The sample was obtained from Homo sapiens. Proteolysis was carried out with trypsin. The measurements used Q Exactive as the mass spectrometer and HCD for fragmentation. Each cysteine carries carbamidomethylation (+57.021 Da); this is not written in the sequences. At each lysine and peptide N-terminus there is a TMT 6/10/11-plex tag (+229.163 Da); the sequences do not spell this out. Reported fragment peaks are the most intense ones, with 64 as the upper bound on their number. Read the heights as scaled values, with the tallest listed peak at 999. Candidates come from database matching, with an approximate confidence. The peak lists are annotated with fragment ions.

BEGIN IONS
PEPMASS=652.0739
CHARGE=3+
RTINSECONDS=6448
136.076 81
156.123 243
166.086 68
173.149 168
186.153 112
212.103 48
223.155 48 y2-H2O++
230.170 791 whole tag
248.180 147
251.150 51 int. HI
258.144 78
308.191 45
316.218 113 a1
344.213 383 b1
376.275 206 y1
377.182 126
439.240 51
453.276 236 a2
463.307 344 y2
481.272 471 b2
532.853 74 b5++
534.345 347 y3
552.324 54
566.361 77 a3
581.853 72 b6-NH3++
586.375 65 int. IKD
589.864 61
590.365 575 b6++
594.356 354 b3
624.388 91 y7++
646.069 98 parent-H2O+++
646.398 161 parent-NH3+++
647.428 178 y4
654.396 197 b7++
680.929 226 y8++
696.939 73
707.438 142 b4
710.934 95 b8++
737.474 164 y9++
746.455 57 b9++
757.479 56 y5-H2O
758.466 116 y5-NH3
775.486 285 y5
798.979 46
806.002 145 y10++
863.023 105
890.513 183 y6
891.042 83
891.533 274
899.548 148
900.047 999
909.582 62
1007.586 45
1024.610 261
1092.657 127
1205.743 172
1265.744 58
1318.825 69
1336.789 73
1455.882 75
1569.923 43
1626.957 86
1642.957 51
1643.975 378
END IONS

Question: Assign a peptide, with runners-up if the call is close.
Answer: NHIIKDQLASK (firm, 99%)